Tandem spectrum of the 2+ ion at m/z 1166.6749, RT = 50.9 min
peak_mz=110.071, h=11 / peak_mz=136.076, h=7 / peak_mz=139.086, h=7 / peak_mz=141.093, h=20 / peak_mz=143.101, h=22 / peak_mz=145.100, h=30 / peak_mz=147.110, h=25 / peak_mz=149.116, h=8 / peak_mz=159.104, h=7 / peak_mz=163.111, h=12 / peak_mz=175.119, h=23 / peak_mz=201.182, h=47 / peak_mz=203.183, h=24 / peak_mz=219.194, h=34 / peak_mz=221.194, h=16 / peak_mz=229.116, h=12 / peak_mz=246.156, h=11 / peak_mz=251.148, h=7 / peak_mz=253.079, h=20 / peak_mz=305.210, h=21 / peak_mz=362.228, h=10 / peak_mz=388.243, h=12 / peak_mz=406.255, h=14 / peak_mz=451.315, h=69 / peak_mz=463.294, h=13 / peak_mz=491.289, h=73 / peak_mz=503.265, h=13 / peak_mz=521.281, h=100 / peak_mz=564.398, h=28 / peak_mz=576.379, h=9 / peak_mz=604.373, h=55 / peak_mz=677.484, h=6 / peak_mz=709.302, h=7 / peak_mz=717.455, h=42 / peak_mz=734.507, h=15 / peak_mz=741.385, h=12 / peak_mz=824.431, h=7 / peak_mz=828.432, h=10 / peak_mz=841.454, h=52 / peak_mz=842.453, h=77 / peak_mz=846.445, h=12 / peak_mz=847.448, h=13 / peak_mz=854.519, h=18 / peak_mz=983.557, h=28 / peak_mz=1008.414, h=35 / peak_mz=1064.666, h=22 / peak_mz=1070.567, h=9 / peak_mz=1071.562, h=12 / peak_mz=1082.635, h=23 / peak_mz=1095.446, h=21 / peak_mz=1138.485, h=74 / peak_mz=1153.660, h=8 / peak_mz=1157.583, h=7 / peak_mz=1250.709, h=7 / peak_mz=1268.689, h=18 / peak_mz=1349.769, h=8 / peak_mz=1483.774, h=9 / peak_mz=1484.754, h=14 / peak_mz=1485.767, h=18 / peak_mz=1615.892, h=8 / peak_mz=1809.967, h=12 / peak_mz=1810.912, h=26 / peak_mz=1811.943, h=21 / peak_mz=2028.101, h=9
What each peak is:
* 451.315 = y1
* 564.398 = y2
* 677.484 = y3
* 734.507 = y4
* 1064.666 = y8
* 1250.709 = y10
* 1349.769 = y11
* 1615.892 = y13
* 491.289 = b1
* 604.373 = b2
* 717.455 = b3
* 854.519 = b4
* 983.557 = b5
* 1082.635 = b6
* 1153.660 = b7
* 1268.689 = b8
* 828.432 = b13++
* 741.385 = b11-H2O++
* 463.294 = a1
* 576.379 = a2
* 110.071 = H immonium
* 305.210 = tag ion
Top hit: (itraq8)-WILHEVADGSSVGIIK(itraq8) [0.99]
Modified residues: an iTRAQ 8-plex tag on the N-terminus and an iTRAQ 8-plex tag on K16 | Formula: C93[13C]14H174N26[15N]2O29 | Calculated monoisotopic mass: 2331.3412 Da | Mass error: -2.5 ppm | Bonds covered: 12 of 15 | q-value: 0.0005 | Taxon: Penaeus vannamei | Precursor neutral mass: 2331.335 Da | Order not shown by the fragments: G9-V12

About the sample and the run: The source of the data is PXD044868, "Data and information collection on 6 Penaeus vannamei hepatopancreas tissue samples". Organism: Penaeus vannamei. Experimental condition: material: hepatopancreas; treatment: white spot syndrome virus infection; time: 12 h post infection. The digesting enzyme was trypsin. The data come from Q Exactive HF.